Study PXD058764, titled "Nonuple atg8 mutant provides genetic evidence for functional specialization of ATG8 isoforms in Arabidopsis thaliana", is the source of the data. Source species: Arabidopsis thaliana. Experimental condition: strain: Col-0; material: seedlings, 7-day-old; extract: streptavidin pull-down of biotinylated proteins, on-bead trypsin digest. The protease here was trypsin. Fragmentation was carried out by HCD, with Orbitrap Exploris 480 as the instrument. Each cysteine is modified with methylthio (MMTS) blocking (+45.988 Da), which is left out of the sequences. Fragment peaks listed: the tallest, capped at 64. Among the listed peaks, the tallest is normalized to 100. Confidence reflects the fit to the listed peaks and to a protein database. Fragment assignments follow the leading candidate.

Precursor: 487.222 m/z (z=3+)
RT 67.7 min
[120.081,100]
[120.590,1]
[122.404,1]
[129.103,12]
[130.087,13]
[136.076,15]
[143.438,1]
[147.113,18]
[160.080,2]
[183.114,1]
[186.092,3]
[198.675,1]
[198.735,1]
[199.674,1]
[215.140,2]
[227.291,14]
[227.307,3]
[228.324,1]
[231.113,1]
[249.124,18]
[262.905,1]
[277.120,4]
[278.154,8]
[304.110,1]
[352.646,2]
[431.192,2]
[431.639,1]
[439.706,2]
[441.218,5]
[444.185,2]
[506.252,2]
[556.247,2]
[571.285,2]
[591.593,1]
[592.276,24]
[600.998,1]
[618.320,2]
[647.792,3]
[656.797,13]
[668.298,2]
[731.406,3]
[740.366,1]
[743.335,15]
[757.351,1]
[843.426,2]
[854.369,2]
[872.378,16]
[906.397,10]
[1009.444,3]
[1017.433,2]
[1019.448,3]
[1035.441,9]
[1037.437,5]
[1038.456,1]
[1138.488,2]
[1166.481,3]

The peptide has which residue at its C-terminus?
K (lysine).

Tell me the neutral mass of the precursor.
Neutral mass: 1458.644 Da; formula: (m/z − 1.00728) × 3.

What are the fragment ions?
147.11: y1
278.15: y2
441.22: y3
556.25: y4
740.37: y6
506.25: y8++
592.28: y10++
656.80: y11++
277.12: b2
1019.45: b9
129.10: y1-H2O
130.09: y1-NH3
647.79: y11-H2O++
249.12: a2
444.19: int GDRD
120.08: Imm-F
136.08: Imm-Y

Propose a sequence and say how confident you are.
1. FEGDRDLADYMK | very high